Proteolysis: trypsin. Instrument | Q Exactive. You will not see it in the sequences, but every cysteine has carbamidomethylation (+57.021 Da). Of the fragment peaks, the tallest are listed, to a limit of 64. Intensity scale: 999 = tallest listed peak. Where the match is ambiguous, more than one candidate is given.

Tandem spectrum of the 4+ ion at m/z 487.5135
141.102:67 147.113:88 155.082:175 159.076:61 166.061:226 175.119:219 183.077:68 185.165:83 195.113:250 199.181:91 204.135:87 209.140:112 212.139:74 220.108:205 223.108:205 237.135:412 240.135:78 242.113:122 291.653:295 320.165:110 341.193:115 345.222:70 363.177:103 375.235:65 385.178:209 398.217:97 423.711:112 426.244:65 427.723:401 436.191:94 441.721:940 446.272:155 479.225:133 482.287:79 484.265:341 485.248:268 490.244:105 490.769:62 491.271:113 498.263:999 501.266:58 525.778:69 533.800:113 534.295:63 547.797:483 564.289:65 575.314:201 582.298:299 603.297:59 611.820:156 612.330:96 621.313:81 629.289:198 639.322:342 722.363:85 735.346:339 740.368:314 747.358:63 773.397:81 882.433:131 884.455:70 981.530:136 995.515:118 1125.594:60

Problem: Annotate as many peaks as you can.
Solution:
147.113: y1 +K
204.135: y2 +G
341.193: y3 +H
398.217: y4 +G
485.248: y5 +S
582.298: y6 +P
291.653: y6++
639.322: y7 +G
320.165: y7++
740.368: y8 +T
385.178: b7++
882.433: b8 +L
441.721: b8++
995.515: b9 +I
498.263: b9++
547.797: b10++ +V
564.289: y6-H2O
621.313: y7-H2O
722.363: y8-H2O
155.082: b2-H2O
159.076: internal TG
242.113: internal GPS
436.191: internal PSGHG

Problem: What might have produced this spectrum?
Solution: {"ATHHHQGLIVITGPSGHGK": "99%"}

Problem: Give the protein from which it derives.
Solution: Twitching motility protein (MXAN_6705, Q1CXQ1), residues 309 to 327.

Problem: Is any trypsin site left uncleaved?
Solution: Count: 0.

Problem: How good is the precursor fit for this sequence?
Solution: The expected m/z is 487.5131, making the error +0.7 ppm.

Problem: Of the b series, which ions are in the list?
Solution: b7, b8, b9 and b10.